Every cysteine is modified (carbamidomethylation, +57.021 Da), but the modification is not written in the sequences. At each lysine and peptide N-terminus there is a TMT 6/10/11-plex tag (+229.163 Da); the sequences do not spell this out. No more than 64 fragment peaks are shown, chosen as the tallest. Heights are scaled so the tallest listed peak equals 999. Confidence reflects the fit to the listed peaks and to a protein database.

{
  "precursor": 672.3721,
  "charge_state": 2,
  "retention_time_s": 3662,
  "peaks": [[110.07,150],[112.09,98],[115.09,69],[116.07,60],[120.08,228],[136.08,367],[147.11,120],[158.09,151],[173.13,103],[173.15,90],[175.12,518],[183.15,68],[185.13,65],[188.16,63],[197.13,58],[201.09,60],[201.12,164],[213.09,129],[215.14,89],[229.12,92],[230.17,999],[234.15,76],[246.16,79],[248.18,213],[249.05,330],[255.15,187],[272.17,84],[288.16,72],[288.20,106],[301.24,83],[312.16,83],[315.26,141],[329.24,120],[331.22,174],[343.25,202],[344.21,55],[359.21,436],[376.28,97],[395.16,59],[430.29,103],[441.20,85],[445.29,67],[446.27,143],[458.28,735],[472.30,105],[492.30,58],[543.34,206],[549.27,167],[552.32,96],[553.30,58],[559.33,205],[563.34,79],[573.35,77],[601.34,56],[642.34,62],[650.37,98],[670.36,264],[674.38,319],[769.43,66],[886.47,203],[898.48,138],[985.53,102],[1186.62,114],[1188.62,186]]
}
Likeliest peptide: EVPDVELGTR, 0.99
Mods: only the fixed ones
Calculated mass: 1342.7295 Da
Mass error: +0.1 ppm
Matched intensity: 46%
Backbone bonds with an ion: 6 of 9
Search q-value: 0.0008
Protein match: Heat shock protein 75 kDa, mitochondrial (Trap1, A1Z6L9)
Protein positions: 231-240
Protein's organism: Drosophila melanogaster
Neutral mass: 1342.730 Da
Order taken from the database: P3-D4, L7-T9
Ions assigned:
230.17,intact tag
458.28,b2
175.12,y1
359.21,b1
674.38,y6
670.36,b4
886.47,y8
331.22,a1
158.09,y1-NH3
446.27,y4
898.48,b6
430.29,a2
985.53,y9
112.09,immonium R-NH3
441.20,internal-PDVE
312.16,internal-VPD
769.43,b5

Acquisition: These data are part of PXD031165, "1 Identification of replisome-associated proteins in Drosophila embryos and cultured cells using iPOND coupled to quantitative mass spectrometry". The material is from Drosophila melanogaster. Conditions of this sample: extract: iPOND streptavidin pull-down of EdU-labelled nascent chromatin; multiplexed conditions: EdU pulse and thymidine chase replicates. Proteins were cut into peptides with trypsin. Ion dissociation was performed by HCD.